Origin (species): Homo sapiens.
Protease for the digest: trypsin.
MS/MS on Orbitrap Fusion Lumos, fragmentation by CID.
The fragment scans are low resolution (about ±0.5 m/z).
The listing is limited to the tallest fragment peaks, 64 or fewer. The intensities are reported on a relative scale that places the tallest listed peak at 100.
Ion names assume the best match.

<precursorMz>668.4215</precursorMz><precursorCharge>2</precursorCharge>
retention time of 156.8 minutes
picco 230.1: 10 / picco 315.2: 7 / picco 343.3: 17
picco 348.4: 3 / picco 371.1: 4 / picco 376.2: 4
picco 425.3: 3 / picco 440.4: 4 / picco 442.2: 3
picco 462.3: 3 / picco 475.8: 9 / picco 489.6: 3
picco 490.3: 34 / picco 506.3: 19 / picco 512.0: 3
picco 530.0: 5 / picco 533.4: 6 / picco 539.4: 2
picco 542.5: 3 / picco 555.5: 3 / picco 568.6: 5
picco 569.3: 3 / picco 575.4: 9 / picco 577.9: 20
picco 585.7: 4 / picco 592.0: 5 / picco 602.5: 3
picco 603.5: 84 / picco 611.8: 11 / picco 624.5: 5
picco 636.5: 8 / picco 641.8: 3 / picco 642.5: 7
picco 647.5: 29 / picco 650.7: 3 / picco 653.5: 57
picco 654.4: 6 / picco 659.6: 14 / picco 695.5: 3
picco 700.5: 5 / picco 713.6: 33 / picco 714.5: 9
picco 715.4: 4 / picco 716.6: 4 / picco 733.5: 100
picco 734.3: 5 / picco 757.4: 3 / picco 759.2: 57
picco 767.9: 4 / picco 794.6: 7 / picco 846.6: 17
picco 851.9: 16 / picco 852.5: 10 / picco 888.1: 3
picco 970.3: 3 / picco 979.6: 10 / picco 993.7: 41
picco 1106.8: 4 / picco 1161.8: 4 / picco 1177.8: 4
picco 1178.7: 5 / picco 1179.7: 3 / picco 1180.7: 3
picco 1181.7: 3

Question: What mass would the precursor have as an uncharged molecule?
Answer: First m/z − 1.00728, then × 2: 1334.828 Da.

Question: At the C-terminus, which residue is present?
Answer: The residue is arginine (R).

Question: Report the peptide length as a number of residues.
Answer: 10 residues in total.

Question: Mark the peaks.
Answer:
442.2 → y4
539.4 → y5
636.5 → y6
733.5 → y7
846.6 → y8
993.7 → y9
343.3 → b1
490.3 → b2
603.5 → b3
700.5 → b4
1161.8 → b9
425.3 → y4-NH3
716.6 → y7-NH3
315.2 → a1
462.3 → a2
575.4 → a3
659.6 → prec-H2O^2
734.3 → y7 M+1

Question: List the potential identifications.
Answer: (+229.16)-IFLPPPPGIR
ID confidence: very strong, 99%

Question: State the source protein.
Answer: Probable ATP-dependent RNA helicase DHX40 (DHX40, Q8IX18), residues 330 to 339.

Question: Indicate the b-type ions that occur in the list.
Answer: b1, b2, b3, b4 and b9.